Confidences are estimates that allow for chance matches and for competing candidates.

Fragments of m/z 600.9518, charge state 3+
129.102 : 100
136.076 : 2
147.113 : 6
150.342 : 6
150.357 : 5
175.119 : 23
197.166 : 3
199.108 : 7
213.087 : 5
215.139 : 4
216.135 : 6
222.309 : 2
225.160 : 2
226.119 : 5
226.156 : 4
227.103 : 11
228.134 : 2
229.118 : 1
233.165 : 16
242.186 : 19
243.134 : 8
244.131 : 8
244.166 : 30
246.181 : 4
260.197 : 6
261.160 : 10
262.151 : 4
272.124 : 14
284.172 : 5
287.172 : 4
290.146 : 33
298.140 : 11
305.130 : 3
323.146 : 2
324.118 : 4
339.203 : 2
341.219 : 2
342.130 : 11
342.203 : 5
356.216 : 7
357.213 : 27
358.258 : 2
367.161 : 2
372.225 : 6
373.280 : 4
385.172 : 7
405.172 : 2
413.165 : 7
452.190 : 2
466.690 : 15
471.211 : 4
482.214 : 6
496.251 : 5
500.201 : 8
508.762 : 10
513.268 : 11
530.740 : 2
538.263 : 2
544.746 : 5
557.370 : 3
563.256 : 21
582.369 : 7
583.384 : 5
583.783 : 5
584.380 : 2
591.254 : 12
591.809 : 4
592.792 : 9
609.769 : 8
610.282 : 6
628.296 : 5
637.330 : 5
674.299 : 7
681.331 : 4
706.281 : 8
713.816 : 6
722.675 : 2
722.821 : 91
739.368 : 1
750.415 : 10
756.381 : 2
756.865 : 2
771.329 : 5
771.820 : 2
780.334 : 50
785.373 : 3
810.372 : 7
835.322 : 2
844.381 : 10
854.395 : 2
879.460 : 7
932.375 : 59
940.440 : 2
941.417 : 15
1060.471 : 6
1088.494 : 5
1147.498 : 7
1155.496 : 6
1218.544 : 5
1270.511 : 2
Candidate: IKDPEASKPEDWDDR (confident, 99%)
Modifications: none; Molecular formula: C77H117N21O29; Error: +0.5 ppm; Intensity explained: 56%; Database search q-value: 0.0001; Protein: Calreticulin (PSYICH_LOCUS3617, A0A9P0CJQ3); Position in protein: 207-221; Neutral mass: 1799.834 Da; Order taken from the database: none
Peaks accounted for: 175.119 (y1), 290.146 (y2), 405.172 (y3), 591.254 (y4), 706.281 (y5), 835.322 (y6), 932.375 (y7), 466.690 (y7 2+), 1060.471 (y8), 530.740 (y8 2+), 1147.498 (y9), 1218.544 (y10), 609.769 (y10 2+), 674.299 (y11 2+), 722.821 (y12 2+), 482.214 (y12 3+), 780.334 (y13 2+), 844.381 (y14 2+), 563.256 (y14 3+), 242.186 (b2), 357.213 (b3), 713.816 (y12-H2O 2+), 771.329 (y13-H2O 2+), 771.820 (y13-NH3 2+), 225.160 (b2-NH3), 339.203 (b3-H2O), 199.108 (int. PE-CO), 213.087 (int. DP), 216.135 (int. SK), 226.156 (int. KP), 227.103 (int. PE), 244.131 (int. KD), 287.172 (int. ASK), 298.140 (int. PEA), 324.118 (int. DPE-H2O), 342.130 (int. DPE), 385.172 (int. PEAS), 413.165 (int. DPEA), 513.268 (int. PEASK)

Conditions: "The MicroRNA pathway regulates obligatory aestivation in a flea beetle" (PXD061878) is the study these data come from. Species of origin: Psylliodes chrysocephalus. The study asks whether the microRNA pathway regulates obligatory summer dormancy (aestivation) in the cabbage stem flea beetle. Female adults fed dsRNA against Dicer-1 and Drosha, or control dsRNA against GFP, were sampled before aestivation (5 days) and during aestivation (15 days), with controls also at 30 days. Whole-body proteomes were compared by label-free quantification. Experimental condition: material: whole body, adult females (pool of 4). The digestion used trypsin. Peptides were fragmented with HCD and the spectra were recorded on Q Exactive.